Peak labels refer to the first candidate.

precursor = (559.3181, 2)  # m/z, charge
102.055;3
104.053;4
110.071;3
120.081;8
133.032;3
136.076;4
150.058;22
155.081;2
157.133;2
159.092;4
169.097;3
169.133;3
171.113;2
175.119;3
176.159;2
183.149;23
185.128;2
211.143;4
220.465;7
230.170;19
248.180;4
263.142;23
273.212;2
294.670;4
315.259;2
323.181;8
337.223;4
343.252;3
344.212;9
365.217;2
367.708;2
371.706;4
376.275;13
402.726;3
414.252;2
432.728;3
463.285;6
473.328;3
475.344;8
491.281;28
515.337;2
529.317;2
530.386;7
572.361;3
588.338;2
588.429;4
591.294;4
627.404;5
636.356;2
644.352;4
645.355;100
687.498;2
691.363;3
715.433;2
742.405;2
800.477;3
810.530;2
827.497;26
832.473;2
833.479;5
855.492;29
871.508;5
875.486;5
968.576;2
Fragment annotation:
y1 +M	150.058
y2 +L	263.142
b1 +(tmt)-N	344.212
b2 +F	491.281
b3 +P	588.338
b4 +G	645.355
b5 +P	742.405
b6 +I	855.492
b7 +L	968.576
a2	463.285
a6	827.497
PG internal	155.081
PI-CO internal	183.149
PI internal	211.143
PGPI internal	365.217
immonium M	104.053
immonium F	120.081
whole tag	230.170
Shortlist:
- (tmt)-NFPGPILM (0.99)
PTMs: a TMT 6/10/11-plex tag on the N-terminus | Formula: C50[13C]4H85N10[15N]O12S | Explained intensity: 65% | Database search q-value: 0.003 | Peptide ends: one end was not made by the enzyme | Residues whose order the peaks leave open: none

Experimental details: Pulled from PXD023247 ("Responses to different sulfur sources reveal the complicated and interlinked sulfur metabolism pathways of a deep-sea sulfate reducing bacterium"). Species: Oceanidesulfovibrio marinus. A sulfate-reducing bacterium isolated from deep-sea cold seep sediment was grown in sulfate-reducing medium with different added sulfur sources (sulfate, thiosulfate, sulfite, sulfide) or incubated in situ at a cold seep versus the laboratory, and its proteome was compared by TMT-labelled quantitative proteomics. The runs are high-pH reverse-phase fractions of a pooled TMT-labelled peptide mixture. Digestion was done with trypsin. Fragmentation: HCD; instrument: Q Exactive Plus.